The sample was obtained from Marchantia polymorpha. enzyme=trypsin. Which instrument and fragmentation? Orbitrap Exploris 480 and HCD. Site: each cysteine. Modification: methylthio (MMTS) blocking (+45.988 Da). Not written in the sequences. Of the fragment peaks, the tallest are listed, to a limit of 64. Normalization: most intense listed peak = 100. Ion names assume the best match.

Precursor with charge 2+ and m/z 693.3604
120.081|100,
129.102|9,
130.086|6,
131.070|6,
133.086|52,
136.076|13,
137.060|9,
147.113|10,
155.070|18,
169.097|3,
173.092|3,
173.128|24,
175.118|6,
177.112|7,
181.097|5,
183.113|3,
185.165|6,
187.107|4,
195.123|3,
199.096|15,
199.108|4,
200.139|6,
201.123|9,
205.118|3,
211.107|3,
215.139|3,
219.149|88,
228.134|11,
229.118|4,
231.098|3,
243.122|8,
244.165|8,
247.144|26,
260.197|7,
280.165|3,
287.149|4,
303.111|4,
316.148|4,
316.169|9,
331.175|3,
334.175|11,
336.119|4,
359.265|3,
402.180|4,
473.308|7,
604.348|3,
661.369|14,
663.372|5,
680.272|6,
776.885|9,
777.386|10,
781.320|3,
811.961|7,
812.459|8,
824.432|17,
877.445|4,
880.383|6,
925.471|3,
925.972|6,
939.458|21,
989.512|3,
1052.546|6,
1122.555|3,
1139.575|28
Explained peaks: 120.08 (imm F), 129.10 (y1-H2O), 130.09 (y1-NH3), 136.08 (imm Y), 147.11 (y1), 169.10 (int. VS-H2O), 173.13 (int. SL-CO), 183.11 (int. SL-H2O), 187.11 (int. VS), 201.12 (int. SL), 219.15 (a2), 229.12 (int. LD), 247.14 (b2), 260.20 (y2), 303.11 (int. GMN), 316.15 (int. SLD), 316.17 (b3-H2O), 334.18 (b3), 336.12 (int. DYG), 359.27 (y3), 402.18 (int. GMNV), 473.31 (y4), 604.35 (y5), 661.37 (y6), 824.43 (y7), 939.46 (y8), 1052.55 (y9), 1122.56 (y10-NH3), 1139.58 (y10)
Candidates:
#1 FVSLDYGMNVLK (0.99)
Modifications: none; Calculated mass: 1384.7061 Da; Error: +0.1 ppm; Intensity explained: 63%; Bonds covered: 10 of 11; Precursor neutral mass: 1384.706 Da